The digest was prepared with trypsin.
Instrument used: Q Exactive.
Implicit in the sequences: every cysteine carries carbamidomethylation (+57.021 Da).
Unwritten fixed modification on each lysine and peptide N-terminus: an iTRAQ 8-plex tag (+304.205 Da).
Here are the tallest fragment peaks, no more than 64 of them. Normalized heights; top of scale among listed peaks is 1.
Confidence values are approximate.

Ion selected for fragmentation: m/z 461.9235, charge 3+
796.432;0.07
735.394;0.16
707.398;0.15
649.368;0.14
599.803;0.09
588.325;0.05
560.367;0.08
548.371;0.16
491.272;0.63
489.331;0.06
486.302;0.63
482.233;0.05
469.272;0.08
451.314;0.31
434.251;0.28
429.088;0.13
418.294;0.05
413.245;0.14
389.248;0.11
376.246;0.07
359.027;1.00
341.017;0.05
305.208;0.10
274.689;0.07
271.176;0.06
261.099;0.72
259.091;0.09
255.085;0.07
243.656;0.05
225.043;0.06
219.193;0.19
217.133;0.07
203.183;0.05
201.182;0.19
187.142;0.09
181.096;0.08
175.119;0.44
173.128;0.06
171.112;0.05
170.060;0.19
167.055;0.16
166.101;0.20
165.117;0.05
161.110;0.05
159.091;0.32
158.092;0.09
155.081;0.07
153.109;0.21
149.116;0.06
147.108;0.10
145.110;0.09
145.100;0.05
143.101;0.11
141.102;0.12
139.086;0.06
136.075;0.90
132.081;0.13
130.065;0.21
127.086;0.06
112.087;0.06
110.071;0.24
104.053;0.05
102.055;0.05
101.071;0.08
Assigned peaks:
- 175.119: y1+
- 389.248: y3+
- 486.302: y4+
- 243.656: y4++
- 649.368: y5+
- 796.432: y6+
- 434.251: b1+
- 491.272: b2+
- 588.325: b3+
- 735.394: b4+
- 158.092: y1-NH3+
- 271.176: y2-NH3+
- 469.272: y4-NH3+
- 707.398: a4+
- 102.055: imm. E
- 112.087: imm. R-NH3
- 136.075: imm. Y
Suggested sequence: EGPFYPTLR
Match probability: 99%
Molecular formula: C58[13C]7H98N15[15N]O17
Mass error: -1.0 ppm
Cleavages seen: 7 of 8
Order not fixed by the main ion series: T7-L8